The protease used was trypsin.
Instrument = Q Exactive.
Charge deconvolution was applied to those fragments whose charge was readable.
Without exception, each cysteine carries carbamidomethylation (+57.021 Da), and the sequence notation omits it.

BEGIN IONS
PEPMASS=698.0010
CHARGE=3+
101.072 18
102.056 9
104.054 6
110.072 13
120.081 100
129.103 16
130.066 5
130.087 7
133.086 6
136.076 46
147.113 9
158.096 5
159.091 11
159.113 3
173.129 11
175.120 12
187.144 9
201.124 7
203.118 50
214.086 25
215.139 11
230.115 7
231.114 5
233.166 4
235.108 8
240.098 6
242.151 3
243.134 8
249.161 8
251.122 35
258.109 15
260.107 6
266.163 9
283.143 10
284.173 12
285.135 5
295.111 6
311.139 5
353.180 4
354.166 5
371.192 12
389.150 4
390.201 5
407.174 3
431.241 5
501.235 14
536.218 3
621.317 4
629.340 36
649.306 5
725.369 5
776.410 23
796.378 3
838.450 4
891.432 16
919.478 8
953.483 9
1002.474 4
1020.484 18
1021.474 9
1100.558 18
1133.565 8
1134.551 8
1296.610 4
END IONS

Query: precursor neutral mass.
Evaluating 3 × (m/z − 1.00728) gives 2090.981 Da.

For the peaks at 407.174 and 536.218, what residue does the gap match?
Gap: 129.044 | Match: glutamate (E) | Residue mass: 129.043

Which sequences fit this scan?
FMQEIFYIEDFPTFHK
Posterior probability: 99%

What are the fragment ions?
ion	m/z
Imm-Q	101.07
Imm-E	102.06
Imm-M	104.05
Imm-H	110.07
Imm-F	120.08
y1-H2O	129.10
y1-NH3	130.09
Imm-Y	136.08
y1	147.11
int EI-CO	215.14
int QE-CO	230.12
int QE-H2O	240.10
int EI	243.13
a2	251.12
int QE	258.11
int MQ	260.11
y2-H2O	266.16
int FY-CO	283.14
y2	284.17
int FH	285.14
int FY	311.14
int QEI-H2O	353.18
int QEI	371.19
int MQE	389.15
int EIF	390.20
b3	407.17
y3	431.24
b4	536.22
y5	629.34
b5	649.31
y6	776.41
b6	796.38
y7	891.43
y8-H2O	1002.47
y8	1020.48
y9	1133.57
y10	1296.61

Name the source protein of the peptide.
Cilia- and flagella-associated protein 36 (Tb10.70.1130, Q38B23), residues 94 to 109.